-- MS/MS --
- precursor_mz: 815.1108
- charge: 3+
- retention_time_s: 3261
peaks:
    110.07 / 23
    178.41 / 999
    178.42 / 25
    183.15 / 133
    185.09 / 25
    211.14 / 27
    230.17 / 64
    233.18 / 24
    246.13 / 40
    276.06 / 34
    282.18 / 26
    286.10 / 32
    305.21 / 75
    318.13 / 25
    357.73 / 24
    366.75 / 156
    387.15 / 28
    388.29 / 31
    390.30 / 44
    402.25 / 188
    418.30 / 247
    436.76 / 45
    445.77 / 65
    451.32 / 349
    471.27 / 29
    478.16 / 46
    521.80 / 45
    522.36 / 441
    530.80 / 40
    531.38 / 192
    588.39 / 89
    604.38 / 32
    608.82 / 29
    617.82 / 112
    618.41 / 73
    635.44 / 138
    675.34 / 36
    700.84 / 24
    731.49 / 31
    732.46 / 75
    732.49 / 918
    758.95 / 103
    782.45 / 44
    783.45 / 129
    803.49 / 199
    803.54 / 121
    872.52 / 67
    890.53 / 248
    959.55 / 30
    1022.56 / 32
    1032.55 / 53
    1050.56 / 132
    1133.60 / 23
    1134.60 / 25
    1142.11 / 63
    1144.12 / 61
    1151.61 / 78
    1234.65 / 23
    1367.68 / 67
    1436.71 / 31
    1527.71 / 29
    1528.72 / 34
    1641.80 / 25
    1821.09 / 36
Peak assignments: 183.15 -> PL-28 internal; 211.14 -> PL internal; 276.06 -> N(deam)C(cam) internal; 282.18 -> LAP internal; 305.21 -> tag ion; 318.13 -> TTN(deam) internal; 366.75 -> y4^2; 390.30 -> a1; 418.30 -> b1; 451.32 -> y1; 478.16 -> C(cam)TTN(deam) internal; 522.36 -> y2; 531.38 -> b2; 618.41 -> b3; 635.44 -> y3; 732.46 -> b4; 732.49 -> y4; 803.49 -> b5; 803.54 -> y5; 872.52 -> b6-18; 890.53 -> b6; 1022.56 -> a7; 1032.55 -> b7-18; 1050.56 -> b7; 1133.60 -> b8-18; 1134.60 -> b8-18 M+1; 1151.61 -> b8; 1234.65 -> b9-18; 1367.68 -> b10; 1527.71 -> b11; 1528.72 -> b11 M+1
Potential peptides:
* (tmtpro)-IISNASC(cam)TTN(deam)C(cam)LAPLAK(tmtpro) - 0.99
Mods: a TMTpro tag on the N-terminus, carbamidomethylation on C7, deamidation on N10, carbamidomethylation on C11 and a TMTpro tag on K17
Theoretical neutral mass: 2442.3108 Da
Precursor error: -0.1 ppm
Explained intensity: 61%
Protein match: Glyceraldehyde-3-phosphate dehydrogenase (GAPDH, P04406)

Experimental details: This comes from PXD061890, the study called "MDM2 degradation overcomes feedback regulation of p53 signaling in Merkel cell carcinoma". Source organism: Homo sapiens. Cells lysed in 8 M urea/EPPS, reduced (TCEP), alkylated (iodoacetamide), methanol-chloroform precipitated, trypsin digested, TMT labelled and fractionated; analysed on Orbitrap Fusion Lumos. Digestion: trypsin. The instrument in this experiment was Orbitrap Fusion Lumos; ions were fragmented by HCD.